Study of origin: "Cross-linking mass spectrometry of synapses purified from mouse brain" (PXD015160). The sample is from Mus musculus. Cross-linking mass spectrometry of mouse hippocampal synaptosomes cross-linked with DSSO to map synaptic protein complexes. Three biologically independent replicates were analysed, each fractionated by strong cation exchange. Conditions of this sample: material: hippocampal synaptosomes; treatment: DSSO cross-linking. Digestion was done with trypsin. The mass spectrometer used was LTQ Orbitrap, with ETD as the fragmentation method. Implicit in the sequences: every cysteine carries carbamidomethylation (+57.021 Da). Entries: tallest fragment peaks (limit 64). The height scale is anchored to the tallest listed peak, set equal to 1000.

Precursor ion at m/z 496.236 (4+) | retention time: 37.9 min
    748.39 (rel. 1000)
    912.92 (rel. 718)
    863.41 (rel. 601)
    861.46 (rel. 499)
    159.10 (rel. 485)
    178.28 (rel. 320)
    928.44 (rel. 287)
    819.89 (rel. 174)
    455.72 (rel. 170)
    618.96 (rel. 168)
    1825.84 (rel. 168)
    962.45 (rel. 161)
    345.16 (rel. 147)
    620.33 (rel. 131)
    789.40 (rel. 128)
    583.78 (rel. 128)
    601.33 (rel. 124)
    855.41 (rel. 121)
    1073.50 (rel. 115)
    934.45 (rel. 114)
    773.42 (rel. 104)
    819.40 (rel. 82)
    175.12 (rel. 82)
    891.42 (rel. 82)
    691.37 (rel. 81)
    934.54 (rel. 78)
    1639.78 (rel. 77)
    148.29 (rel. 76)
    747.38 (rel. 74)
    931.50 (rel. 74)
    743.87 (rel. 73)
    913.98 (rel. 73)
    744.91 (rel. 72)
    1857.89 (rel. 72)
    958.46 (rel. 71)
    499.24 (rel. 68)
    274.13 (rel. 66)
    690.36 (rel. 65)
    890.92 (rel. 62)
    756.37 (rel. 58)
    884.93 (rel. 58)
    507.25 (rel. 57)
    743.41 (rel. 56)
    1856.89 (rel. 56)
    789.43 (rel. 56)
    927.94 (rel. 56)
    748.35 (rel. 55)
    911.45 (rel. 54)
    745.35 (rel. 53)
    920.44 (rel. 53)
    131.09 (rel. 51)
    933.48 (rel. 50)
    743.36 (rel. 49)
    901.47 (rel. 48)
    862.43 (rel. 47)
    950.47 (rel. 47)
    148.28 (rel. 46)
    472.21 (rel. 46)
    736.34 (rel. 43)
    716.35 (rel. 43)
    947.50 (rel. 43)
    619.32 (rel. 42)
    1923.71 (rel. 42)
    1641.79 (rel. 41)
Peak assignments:
175.12 → y1+
789.40 → y7+
159.10 → z1+
274.13 → z2+
345.16 → z3+
455.72 → z8++
499.24 → z9++
756.37 → z13++
1639.78 → z14+
927.94 → z16++
618.96 → z16+++
472.21 → c4+
1073.50 → c9+
819.89 → c14++
855.41 → c15++
912.92 → c16++
911.45 → z8+H+
Interpretation: [-17.0265]-QSQQTLYHSHPPHPADR
Posterior probability: 0.99
Mods: cyclisation to pyroglutamate on the N-terminus
Chemical formula: C86H124N28O27
Bond coverage: 8 of 16
Protein's organism: Mus musculus
Residues the ladder does not order: S2-Q3, T5-H8, H10-P14